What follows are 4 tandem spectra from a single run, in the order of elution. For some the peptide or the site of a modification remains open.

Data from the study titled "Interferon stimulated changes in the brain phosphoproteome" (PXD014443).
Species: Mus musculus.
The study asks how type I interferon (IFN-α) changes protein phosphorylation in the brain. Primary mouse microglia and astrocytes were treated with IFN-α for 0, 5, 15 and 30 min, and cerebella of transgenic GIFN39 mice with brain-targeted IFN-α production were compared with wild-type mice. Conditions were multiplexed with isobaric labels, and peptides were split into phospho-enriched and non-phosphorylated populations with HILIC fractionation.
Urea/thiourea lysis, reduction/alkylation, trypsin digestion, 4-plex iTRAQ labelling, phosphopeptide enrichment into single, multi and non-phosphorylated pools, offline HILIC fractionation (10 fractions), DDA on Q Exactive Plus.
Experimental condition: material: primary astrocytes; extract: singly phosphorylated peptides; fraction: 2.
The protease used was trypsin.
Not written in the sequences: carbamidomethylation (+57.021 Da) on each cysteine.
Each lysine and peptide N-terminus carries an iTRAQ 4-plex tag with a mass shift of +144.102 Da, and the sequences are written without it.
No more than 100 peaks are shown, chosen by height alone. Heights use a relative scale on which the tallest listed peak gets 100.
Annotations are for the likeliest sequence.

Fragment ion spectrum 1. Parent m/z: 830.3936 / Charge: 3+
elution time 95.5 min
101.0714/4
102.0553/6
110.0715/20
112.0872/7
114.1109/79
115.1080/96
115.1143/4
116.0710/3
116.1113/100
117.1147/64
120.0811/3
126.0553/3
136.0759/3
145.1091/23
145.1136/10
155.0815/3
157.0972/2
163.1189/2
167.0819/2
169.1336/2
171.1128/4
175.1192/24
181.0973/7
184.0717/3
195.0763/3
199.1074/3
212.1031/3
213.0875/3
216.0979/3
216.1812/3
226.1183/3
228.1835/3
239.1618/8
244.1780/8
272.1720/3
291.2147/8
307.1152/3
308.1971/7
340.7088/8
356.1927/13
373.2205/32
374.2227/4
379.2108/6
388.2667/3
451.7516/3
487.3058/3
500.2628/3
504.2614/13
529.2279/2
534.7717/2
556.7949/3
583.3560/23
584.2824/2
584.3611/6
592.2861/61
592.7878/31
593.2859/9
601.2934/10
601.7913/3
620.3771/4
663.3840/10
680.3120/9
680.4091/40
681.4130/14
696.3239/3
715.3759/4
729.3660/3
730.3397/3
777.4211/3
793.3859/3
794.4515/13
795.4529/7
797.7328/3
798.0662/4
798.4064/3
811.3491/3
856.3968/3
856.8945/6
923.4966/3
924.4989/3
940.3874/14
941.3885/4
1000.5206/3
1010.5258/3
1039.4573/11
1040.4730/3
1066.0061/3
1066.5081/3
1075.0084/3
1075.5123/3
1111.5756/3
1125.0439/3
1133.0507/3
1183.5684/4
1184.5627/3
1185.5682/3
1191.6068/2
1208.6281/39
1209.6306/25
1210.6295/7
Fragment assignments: 175.1192: y1; 583.3560: y5; 680.4091: y6; 340.7088: y6++; 794.4515: y7; 923.4966: y8; 1010.5258: y9; 1111.5756: y10; 1208.6281: y11; 244.1780: b1; 373.2205: b2; 504.2614: b3; 379.2108: b5++; 500.2628: b7++; 356.1927: y3-NH3; 663.3840: y6-NH3; 777.4211: y7-NH3; 1191.6068: y11-NH3; 534.7717: b8-H3PO4++; 1183.5684: b9-H3PO4; 592.2861: b9-H3PO4++; 856.3968: b14-H3PO4++; 216.1812: a1; 797.7328: precursor-H3PO4+++; 171.1128: internal PT-CO; 181.0973: internal PT-H2O; 199.1074: internal PT; 212.1031: internal NP; 213.0875: internal DP; 308.1971: internal PPL; 529.2279: internal PTSEN; 101.0714: Imm-Q; 102.0553: Imm-E; 112.0872: Imm-R-NH3; 145.1091: cleaved tag; 114.1109: reporter; 115.1080: reporter; 115.1143: reporter; 116.1113: reporter; 117.1147: reporter; 374.2227: b2 13C; 584.3611: y5 13C; 592.7878: b9-H3PO4++ 13C; 593.2859: b9-H3PO4++ 13C2; 681.4130: y6 13C; 795.4529: y7 13C; 798.0662: precursor-H3PO4+++ 13C; 798.4064: precursor-H3PO4+++ 13C2; 924.4989: y8 13C; 1184.5627: b9-H3PO4 13C; 1185.5682: b9-H3PO4 13C2; 1209.6306: y11 13C; 1210.6295: y11 13C2
Putative peptide: VEMPRQNS(ph)DPTSENPPLPTR
Probability: 0.99

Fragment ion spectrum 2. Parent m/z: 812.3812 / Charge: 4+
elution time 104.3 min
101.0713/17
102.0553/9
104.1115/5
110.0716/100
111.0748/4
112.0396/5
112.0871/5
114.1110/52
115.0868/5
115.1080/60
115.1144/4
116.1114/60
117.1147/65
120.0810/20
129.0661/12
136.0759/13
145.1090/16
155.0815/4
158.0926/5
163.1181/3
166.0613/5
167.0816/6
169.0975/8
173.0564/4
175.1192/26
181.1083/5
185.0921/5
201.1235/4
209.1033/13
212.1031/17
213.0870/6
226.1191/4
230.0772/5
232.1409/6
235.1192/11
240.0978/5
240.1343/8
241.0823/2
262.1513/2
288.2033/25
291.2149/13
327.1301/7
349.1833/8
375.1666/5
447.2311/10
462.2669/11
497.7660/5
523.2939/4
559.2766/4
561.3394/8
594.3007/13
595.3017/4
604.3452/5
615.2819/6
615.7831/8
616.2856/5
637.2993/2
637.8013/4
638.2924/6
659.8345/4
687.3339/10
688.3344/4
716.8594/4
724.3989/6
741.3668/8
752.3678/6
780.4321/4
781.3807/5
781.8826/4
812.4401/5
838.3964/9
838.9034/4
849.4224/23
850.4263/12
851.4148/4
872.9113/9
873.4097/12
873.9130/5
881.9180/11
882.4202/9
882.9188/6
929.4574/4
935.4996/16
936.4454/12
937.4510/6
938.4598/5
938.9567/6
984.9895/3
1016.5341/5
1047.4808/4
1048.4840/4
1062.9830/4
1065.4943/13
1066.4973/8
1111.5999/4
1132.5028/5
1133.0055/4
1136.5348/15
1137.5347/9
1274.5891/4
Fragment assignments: 175.1192: y1; 262.1513: y2; 752.3678: y7; 849.4224: y8; 936.4454: y9; 1065.4943: y10; 1136.5348: y11; 637.2993: y12++; 232.1409: b1; 447.2311: b3; 594.3007: b4; 741.3668: b5; 497.7660: b7++; 158.0926: y1-NH3; 1047.4808: y10-H2O; 659.8345: b11-H3PO4++; 716.8594: b12-H3PO4++; 781.3807: b13-H3PO4++; 838.3964: b14-H3PO4++; 881.9180: b15-H3PO4++; 155.0815: internal PG; 167.0816: internal PS-H2O; 181.1083: internal HA-CO; 185.0921: internal PS; 201.1235: internal SL; 209.1033: internal HA; 101.0713: Imm-Q; 102.0553: Imm-E; 110.0716: Imm-H; 112.0871: Imm-R-NH3; 120.0810: Imm-F; 145.1090: cleaved tag; 114.1110: reporter; 115.1080: reporter; 115.1144: reporter; 116.1114: reporter; 117.1147: reporter; 111.0748: Imm-H 13C; 595.3017: b4 13C; 781.8826: b13-H3PO4++ 13C; 838.9034: b14-H3PO4++ 13C; 850.4263: y8 13C; 882.4202: b15-H3PO4++ 13C; 882.9188: b15-H3PO4++ 13C2; 937.4510: y9 13C; 938.4598: y9 13C2; 1048.4840: y10-H2O 13C; 1066.4973: y10 13C; 1137.5347: y11 13C
Putative peptide: SSQFFPRS(ph)PSANENSLHAESPGFSQASR
Probability: 0.75
Runners-up: SSQFFPRSPS(ph)ANENSLHAESPGFSQASR (0.15)
Localization is not certain.

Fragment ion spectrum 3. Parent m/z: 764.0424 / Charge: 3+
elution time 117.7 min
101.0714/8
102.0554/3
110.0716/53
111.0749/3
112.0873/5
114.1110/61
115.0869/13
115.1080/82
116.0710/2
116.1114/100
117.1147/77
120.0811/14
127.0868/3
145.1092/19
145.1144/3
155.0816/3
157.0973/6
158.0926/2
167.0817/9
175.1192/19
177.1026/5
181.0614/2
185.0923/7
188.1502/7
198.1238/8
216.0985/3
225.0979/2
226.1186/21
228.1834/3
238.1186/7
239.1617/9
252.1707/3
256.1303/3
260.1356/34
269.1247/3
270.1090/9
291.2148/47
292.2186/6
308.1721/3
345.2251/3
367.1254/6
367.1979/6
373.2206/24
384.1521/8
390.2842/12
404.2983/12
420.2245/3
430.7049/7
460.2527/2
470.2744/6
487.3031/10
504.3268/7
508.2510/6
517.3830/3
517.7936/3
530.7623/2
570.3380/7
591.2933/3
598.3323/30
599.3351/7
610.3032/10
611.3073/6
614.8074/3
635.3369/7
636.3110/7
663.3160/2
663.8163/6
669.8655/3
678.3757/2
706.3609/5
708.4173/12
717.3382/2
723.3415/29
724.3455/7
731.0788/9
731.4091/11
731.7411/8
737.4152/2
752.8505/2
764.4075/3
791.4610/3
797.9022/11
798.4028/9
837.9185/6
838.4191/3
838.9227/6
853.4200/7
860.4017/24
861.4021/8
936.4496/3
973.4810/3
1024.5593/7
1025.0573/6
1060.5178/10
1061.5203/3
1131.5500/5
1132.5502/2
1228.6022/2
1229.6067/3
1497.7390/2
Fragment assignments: 175.1192: y1; 226.1186: y3++; 508.2510: y4; 636.3110: y5; 723.3415: y6; 860.4017: y7; 430.7049: y7++; 973.4810: y8; 1060.5178: y9; 530.7623: y9++; 1131.5500: y10; 1228.6022: y11; 614.8074: y11++; 260.1356: b1; 373.2206: b2; 470.2744: b3; 598.3323: b4; 158.0926: y1-NH3; 1497.7390: y14-H3PO4; 797.9022: y15-H3PO4++; 345.2251: a2; 570.3380: a4; 157.0973: internal PS-CO; 167.0817: internal PS-H2O; 185.0923: internal PS; 216.0985: internal SQ; 225.0979: internal HS; 238.1186: internal PAS-H2O; 256.1303: internal PAS; 101.0714: Imm-Q; 102.0554: Imm-E; 110.0716: Imm-H; 112.0873: Imm-R-NH3; 120.0811: Imm-F; 145.1092: cleaved tag; 114.1110: reporter; 115.1080: reporter; 116.1114: reporter; 117.1147: reporter; 111.0749: Imm-H 13C; 599.3351: b4 13C; 724.3455: y6 13C; 798.4028: y15-H3PO4++ 13C; 861.4021: y7 13C; 1061.5203: y9 13C; 1132.5502: y10 13C; 1229.6067: y11 13C
Putative peptide: DLPQPSLS(ph)PASLHSQGFER
Probability: 0.90
Runners-up: DLPQPS(ph)LSPASLHSQGFER (0.10)
Localization is not certain.

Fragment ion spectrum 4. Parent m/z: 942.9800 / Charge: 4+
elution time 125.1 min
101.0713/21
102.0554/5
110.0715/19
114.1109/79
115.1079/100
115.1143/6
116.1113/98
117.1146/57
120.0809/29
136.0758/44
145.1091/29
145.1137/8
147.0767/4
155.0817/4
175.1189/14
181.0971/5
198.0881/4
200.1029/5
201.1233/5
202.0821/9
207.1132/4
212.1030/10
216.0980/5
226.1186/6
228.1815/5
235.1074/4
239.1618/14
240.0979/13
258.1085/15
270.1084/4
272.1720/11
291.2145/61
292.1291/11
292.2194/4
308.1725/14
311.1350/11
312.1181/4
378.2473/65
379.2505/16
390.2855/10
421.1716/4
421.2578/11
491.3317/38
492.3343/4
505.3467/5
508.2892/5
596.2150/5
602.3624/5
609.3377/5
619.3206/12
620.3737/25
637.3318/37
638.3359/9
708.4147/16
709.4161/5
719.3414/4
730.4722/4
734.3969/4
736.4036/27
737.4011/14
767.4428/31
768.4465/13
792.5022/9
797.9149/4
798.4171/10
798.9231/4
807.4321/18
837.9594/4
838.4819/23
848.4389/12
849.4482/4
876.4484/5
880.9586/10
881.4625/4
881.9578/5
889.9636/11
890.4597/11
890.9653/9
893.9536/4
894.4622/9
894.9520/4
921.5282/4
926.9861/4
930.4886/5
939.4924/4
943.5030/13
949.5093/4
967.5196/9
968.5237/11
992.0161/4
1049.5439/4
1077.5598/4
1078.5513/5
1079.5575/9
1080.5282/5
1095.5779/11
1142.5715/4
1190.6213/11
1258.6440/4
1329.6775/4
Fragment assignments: 291.2145: y1; 378.2473: y2; 491.3317: y3; 620.3737: y4; 767.4428: y5; 838.4819: y6; 967.5196: y7; 1095.5779: y8; 1258.6440: y9; 1329.6775: y10; 308.1725: b1; 421.2578: b2; 508.2892: b3; 637.3318: b4; 736.4036: b5; 807.4321: b6; 894.4622: b7; 1080.5282: b9; 797.9149: b12++; 848.4389: b13++; 992.0161: b16++; 602.3624: y4-H2O; 949.5093: y7-H2O; 1077.5598: y8-H2O; 1078.5513: y8-NH3; 619.3206: b4-H2O; 876.4484: b7-H2O; 889.9636: b14-H2O++; 939.4924: b15-H2O++; 609.3377: a4; 198.0881: internal SQ-H2O; 200.1029: internal QA; 201.1233: internal LS; 202.0821: internal SN; 207.1132: internal AY-CO; 216.0980: internal SQ; 235.1074: internal AY; 240.0979: internal QE-H2O; 258.1085: internal QE; 292.1291: internal YQ; 421.1716: internal YQE; 101.0713: Imm-Q; 102.0554: Imm-E; 120.0809: Imm-F; 136.0758: Imm-Y; 145.1091: cleaved tag; 114.1109: reporter; 115.1079: reporter; 115.1143: reporter; 116.1113: reporter; 117.1146: reporter; 292.2194: y1 13C; 379.2505: y2 13C; 492.3343: y3 13C; 638.3359: b4 13C; 737.4011: b5 13C; 768.4465: y5 13C; 890.4597: b14-H2O++ 13C; 890.9653: b14-H2O++ 13C2; 968.5237: y7 13C
Putative peptide: YLSEVASGENKQTTVSNSQQAYQEAFEISK
Probability: 0.99